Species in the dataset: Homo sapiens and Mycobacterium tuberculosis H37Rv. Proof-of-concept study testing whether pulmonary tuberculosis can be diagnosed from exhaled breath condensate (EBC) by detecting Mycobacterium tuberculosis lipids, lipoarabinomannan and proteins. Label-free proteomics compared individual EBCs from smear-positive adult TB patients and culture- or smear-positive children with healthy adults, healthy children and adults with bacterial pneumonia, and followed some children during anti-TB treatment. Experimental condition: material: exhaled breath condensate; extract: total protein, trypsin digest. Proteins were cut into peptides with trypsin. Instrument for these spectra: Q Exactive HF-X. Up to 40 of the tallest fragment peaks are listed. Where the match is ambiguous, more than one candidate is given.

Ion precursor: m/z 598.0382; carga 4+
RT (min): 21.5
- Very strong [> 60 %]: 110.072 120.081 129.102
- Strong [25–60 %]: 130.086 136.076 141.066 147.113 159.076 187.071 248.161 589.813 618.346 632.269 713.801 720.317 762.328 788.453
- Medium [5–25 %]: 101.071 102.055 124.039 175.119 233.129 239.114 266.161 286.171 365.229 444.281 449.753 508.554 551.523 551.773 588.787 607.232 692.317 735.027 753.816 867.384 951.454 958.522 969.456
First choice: HKVYAC[Glutathione]EVTHQGLSSPVTK
Confidence: doubtful, 35%
Not ruled out: none in contention
Measured neutral mass: 2388.124 Da
Annotation: {"y1": 147.113, "y2": 248.161, "y4": 444.281, "y6": 618.346, "y8": 788.453, "b2": 266.161, "b3": 365.229, "y1-H2O": 129.102, "y1-NH3": 130.086, "y9-H2O(2+)": 449.753, "imm Q": 101.071, "imm E": 102.055, "imm H": 110.072, "imm Y": 136.076}